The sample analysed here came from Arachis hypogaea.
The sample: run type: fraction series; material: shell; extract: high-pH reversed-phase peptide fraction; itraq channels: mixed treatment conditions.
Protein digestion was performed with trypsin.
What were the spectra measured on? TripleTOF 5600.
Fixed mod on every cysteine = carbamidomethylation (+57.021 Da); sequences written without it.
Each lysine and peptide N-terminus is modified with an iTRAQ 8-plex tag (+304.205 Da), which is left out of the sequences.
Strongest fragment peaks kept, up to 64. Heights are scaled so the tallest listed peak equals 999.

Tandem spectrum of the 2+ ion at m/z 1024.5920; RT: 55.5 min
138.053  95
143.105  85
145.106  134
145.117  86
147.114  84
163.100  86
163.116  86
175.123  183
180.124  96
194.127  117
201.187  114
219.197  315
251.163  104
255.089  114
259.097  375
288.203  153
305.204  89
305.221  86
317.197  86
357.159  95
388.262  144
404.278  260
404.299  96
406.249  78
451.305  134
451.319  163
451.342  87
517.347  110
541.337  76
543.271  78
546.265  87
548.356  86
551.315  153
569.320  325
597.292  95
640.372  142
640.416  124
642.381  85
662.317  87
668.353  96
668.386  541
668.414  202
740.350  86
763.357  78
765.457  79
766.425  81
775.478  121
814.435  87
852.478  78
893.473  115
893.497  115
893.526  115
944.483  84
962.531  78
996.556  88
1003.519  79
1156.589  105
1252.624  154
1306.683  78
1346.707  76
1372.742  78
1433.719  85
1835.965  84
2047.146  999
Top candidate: VLVSTEENVVASLDLR [low]
Observed mass: 2047.169 Da
Annotated peaks: 288.203 is y2; 404.278 is b1; 814.435 is y15-NH3(2+)